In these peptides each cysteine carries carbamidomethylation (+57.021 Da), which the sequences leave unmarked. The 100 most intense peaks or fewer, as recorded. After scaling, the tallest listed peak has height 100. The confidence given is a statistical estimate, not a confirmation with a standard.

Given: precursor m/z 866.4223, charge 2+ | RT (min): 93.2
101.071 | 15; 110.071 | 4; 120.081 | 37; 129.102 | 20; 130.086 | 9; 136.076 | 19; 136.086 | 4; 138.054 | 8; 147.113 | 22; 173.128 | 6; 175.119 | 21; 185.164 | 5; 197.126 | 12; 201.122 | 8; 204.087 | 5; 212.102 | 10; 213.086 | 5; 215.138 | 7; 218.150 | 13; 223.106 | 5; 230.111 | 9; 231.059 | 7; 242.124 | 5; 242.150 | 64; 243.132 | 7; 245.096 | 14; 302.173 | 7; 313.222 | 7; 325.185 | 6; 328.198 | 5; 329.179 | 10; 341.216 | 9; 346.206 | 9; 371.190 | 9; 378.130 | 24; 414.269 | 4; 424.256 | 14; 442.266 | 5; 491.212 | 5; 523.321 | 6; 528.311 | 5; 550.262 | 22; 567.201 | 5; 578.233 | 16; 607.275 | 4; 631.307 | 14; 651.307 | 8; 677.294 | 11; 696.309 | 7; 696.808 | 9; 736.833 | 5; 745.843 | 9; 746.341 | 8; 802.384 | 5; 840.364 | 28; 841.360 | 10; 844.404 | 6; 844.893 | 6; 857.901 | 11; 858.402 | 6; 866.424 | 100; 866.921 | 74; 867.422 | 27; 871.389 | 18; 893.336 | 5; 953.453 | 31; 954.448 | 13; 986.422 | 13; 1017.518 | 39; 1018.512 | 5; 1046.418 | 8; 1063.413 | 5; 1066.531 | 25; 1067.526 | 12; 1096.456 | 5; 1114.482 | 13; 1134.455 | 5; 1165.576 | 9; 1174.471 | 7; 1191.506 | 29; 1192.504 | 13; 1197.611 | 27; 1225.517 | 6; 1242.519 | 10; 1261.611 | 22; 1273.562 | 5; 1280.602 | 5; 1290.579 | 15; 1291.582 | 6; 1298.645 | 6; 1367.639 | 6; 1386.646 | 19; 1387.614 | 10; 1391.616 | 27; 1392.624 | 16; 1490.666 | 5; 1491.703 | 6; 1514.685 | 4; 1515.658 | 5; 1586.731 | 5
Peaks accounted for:
147.11: y1
218.15: y2
346.21: y3
893.34: y7
1191.51: y10
1290.58: y11
1391.62: y12
696.31: y12^2
1490.67: y13
745.84: y13^2
802.38: y14^2
242.15: b3
341.22: b4
442.27: b5
1386.65: b13
1514.69: b14
129.10: y1-H2O
130.09: y1-NH3
201.12: y2-NH3
328.20: y3-H2O
329.18: y3-NH3
1174.47: y10-NH3
1273.56: y11-NH3
736.83: y13-H2O^2
1586.73: y14-NH3
424.26: b5-H2O
523.32: b6-H2O
101.07: a2
313.22: a4
414.27: a5
857.90: precursor-NH3^2
136.08: Imm-Y
696.81: y12^2 13C
746.34: y13^2 13C
858.40: precursor-NH3^2 13C
1192.50: y10 13C
1291.58: y11 13C
1392.62: y12 13C
Assignment: GALVTVGQLSCYDQAK + a sodium ion in place of a proton (+21.982 Da) (site open) (90%)
Protein: Mitochondrial dicarboxylate carrier (Slc25a10, Q9QZD8) | Taxon: Mus musculus | Observed mass: 1730.830 Da

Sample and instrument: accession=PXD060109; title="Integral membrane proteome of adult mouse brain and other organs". The material is from Mus musculus. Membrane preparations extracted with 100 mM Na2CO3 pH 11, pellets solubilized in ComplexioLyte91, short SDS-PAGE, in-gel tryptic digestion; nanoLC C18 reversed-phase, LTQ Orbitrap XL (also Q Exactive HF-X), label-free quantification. The enzyme used for digestion was trypsin.